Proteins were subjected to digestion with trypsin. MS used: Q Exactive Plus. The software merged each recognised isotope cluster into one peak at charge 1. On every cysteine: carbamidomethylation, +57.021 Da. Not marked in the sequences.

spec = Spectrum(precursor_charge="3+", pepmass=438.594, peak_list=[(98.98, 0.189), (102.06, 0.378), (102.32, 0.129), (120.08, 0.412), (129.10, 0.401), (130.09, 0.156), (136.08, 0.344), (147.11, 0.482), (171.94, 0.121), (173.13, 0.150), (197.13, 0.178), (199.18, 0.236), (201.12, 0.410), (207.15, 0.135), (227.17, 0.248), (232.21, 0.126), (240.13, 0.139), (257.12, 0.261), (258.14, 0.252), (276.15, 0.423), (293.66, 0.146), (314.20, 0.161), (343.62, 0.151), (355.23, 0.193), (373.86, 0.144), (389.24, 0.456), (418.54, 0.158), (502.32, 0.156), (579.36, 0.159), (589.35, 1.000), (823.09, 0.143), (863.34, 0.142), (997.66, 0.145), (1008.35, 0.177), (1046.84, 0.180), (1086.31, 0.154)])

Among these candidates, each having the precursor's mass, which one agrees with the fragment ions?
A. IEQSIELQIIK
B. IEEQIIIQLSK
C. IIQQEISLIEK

Answer: C (IIQQEISLIEK). b and y ions matched in the spectrum: 1 for A, 1 for B and 7 for C.

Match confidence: firm
Fragment ions:
  102.06 immonium E
  129.10 y1-H2O
  130.09 y1-NH3
  147.11 y1
  173.13 int(IS-CO)
  199.18 a2
  201.12 int(IS)
  227.17 b2
  257.12 int(QQ)
  258.14 y2-H2O
  276.15 y2
  314.20 int(ISL)
  355.23 b3
  389.24 y3
  502.32 y4
  589.35 y5